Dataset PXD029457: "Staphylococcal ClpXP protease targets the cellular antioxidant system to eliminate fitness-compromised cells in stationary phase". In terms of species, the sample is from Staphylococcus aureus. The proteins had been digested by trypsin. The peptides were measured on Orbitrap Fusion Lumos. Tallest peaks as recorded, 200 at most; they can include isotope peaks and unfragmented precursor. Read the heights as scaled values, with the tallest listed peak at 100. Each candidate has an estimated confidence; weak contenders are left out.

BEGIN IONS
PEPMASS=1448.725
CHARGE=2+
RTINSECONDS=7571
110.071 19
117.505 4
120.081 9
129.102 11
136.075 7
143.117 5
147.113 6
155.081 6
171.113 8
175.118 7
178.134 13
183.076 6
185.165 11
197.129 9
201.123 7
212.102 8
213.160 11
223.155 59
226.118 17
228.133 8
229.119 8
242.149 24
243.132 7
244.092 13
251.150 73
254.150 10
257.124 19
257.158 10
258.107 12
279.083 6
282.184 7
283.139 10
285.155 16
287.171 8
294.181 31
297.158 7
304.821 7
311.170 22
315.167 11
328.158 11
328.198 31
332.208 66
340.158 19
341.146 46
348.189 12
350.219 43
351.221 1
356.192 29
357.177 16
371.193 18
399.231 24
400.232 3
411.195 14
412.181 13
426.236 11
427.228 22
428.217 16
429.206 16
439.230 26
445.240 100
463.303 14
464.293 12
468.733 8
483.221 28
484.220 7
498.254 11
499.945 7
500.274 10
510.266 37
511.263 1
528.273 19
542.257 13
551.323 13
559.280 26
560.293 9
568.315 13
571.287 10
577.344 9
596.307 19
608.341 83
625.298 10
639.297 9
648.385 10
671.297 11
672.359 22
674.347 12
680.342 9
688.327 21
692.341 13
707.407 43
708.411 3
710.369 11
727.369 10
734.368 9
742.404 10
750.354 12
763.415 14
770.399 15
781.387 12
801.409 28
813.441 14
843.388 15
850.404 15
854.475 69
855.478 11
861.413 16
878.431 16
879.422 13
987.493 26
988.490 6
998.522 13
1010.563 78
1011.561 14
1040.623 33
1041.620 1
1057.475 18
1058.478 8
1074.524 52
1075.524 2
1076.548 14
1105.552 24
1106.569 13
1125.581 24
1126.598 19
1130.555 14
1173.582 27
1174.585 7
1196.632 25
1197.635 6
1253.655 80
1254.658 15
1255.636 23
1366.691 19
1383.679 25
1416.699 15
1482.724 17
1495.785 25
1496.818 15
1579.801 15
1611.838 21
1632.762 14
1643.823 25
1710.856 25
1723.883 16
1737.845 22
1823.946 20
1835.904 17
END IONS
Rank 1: HIVINADDINNYVELVSWLENPNSK, probability 0.99
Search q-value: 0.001
Assigned peaks: imm. H 110.071; y1-H2O 129.102; imm. Y 136.075; y1 147.113; a2 223.155; b2 251.150; b3-H2O 332.208; int ENP 341.146; y3 348.189; b3 350.219; b3+i 351.221; int LEN 357.177; y4-H2O 427.228; y4-NH3 428.217; y4 445.240; b4 463.303; y5-NH3 542.257; y5 559.280; b5 577.344; b6 648.385; y6-NH3 671.297; y6 688.327; b7 763.415; y7 801.409; b8-NH3 861.413; b8 878.431; y8 987.493; y8+i 988.490; y9 1074.524; y9+i 1075.524; b10 1105.552; y10 1173.582; y10+i 1174.585; b15 1723.883